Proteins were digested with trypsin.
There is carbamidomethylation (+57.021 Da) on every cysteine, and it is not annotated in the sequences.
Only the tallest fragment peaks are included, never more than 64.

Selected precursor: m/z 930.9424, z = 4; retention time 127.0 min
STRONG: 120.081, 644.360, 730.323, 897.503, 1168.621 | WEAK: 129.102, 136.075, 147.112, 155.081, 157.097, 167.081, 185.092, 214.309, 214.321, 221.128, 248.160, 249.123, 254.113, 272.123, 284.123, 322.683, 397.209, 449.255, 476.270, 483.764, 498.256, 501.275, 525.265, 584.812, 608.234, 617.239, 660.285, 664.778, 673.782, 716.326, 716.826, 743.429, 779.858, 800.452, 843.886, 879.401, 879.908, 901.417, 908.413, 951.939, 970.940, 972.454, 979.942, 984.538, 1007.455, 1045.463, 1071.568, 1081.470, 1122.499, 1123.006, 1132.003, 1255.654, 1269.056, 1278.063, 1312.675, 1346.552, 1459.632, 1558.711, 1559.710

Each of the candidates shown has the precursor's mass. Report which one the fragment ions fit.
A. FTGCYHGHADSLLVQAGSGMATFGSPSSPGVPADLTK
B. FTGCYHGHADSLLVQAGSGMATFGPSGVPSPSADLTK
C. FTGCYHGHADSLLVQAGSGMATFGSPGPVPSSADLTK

A, namely FTGCYHGHADSLLVQAGSGMATFGSPSSPGVPADLTK. Matched fragment ions of the b and y series: 27 for A, 18 for B and 20 for C.

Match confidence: near certain
Explained peaks: 120.081 = immonium F, 129.102 = y1-H2O, 136.075 = immonium Y, 147.112 = y1, 155.081 = int PG, 157.097 = int GV, 167.081 = int SP-H2O, 185.092 = int SP, 221.128 = a2, 248.160 = y2, 249.123 = b2, 254.113 = int SPS-H2O, 272.123 = int SPS, 284.123 = int PAD, 322.683 = y6^2, 397.209 = int PADL, 449.255 = y9^2, 476.270 = y4, 483.764 = y10-H2O^2, 498.256 = int PADLT, 525.265 = int PSSPGV, 584.812 = y12^2, 608.234 = b11-H2O^2, 617.239 = b11^2, 644.360 = y6, 664.778 = b12-H2O^2, 673.782 = b12^2, 730.323 = b13^2, 743.429 = y7, 779.858 = b14^2, 800.452 = y8, 843.886 = b15^2, 879.401 = b16^2, 879.908 = b16^2 M+1, 897.503 = y9, 970.940 = b19-H2O^2, 979.942 = b19^2, 984.538 = y10, 1045.463 = b20^2, 1071.568 = y11, 1122.499 = b22-H2O^2, 1123.006 = b22-H2O^2 M+1, 1168.621 = y12, 1255.654 = y13, 1312.675 = y14, 1346.552 = b12, 1459.632 = b13, 1558.711 = b14, 1559.710 = b14 M+1